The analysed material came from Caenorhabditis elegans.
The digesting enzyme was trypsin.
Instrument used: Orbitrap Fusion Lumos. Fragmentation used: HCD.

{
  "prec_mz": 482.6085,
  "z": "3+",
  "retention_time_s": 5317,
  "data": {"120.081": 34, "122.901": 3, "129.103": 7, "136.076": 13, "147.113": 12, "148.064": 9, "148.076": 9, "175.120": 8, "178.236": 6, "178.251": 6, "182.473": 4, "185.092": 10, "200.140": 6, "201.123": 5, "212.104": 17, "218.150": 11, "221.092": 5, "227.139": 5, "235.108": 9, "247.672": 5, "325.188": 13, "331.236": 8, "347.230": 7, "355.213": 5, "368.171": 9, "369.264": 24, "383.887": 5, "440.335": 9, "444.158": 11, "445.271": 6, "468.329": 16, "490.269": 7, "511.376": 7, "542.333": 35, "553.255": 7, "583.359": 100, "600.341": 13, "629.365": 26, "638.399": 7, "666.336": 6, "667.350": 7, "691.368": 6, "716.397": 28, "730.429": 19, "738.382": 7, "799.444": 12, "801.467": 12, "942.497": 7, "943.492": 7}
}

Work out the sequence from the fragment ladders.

Precursor (3+) at m/z 482.6085: neutral mass 1444.804 Da.

y series, reading in from the C-terminus, initial value water plus a proton (19.018):
y1 147.113: +128.095 = K
y2 218.150: +71.037 = A
y3 331.236: +113.086 = L/I
y5 542.333: +211.097 = a gap that could be N + P
y6 629.365: +87.032 = S
y7 716.397: +87.032 = S
The whole peptide (MH+) lies 729.41 above the last y ion, matching residues not identified by this step

Reading the b ions from the N-terminus, with a proton (1.007) as the start:
b ion 369.264: +368.257 = residues not identified by this step
b ion 468.329: +99.065 = V
b ion 583.359: +115.030 = D
b ion 730.429: +147.070 = F

These singly charged ions give only part of the sequence: [368.257]VDFSS[211.097]LAK. L is written for L/I.

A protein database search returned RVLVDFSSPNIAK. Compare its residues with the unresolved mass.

- RVL: calculated 368.254, observed 368.257
- PN: calculated 211.096, observed 211.097
Its calculated mass is 1444.804 Da, and the precursor gives 1444.804.

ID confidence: high, 99%
Peak labels:
b2-NH3^2: 120.081
y1-H2O: 129.103
y1: 147.113
int SP: 185.092
y2-H2O: 200.140
y2-NH3: 201.123
int PN: 212.104
y2: 218.150
int FS: 235.108
int PNI: 325.188
y3: 331.236
b3: 369.264
a4: 440.335
b4: 468.329
y5: 542.333
b5: 583.359
y6: 629.365
y7: 716.397
b6: 730.429
b7-H2O: 799.444